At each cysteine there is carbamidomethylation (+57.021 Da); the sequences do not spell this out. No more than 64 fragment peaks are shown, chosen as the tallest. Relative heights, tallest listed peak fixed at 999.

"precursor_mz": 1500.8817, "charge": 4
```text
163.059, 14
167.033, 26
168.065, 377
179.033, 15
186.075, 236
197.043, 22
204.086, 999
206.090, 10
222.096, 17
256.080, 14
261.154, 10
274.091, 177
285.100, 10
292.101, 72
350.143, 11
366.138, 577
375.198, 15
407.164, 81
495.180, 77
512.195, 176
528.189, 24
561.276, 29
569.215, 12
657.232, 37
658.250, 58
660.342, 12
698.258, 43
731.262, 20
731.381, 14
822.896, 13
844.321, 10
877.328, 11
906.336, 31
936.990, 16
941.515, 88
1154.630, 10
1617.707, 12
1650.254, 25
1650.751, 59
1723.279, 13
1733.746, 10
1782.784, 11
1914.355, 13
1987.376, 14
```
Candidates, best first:
1. M(+15.99)HYDQSQPPYYNVTAMNVPIAVWNGGK plus an N-glycan near 2903 Da; its composition is open, taking the precursor as the M+1 isotope peak 90%
Explained peaks:
```text
163.059, 14 <unknown>
167.033, 26 <unknown>
168.065, 377 <ox HexNAc-2H2O>
179.033, 15 <unknown>
186.075, 236 <ox HexNAc-H2O>
197.043, 22 <unknown>
204.086, 999 <ox HexNAc>
206.090, 10 <unknown>
222.096, 17 <unknown>
256.080, 14 <unknown>
261.154, 10 <y3+>
274.091, 177 <ox NeuAc-H2O>
285.100, 10 <b2+>
292.101, 72 <ox NeuAc>
350.143, 11 <unknown>
366.138, 577 <ox HexHexNAc>
375.198, 15 <y4+>
407.164, 81 <unknown>
495.180, 77 <unknown>
512.195, 176 <ox HexHexNAcFuc>
528.189, 24 <ox Hex2HexNAc>
561.276, 29 <y5+>
569.215, 12 <unknown>
657.232, 37 <ox HexHexNAcNeuAc>
658.250, 58 <unknown>
660.342, 12 <y6+>
698.258, 43 <unknown>
731.262, 20 <unknown>
731.381, 14 <y7+>
822.896, 13 <unknown>
844.321, 10 <unknown>
877.328, 11 <unknown>
906.336, 31 <b7+>
936.990, 16 <unknown>
941.515, 88 <y9+>
1154.630, 10 <y11+>
1617.707, 12 <unknown>
1650.254, 25 <Y1++>
1650.751, 59 <Y1++ isotope>
1723.279, 13 <Y1+Fuc++>
1733.746, 10 <unknown>
1782.784, 11 <unknown>
1914.355, 13 <unknown>
1987.376, 14 <unknown>
```

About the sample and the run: The peptides come from proteins digested with trypsin. The fragmentation method was HCD.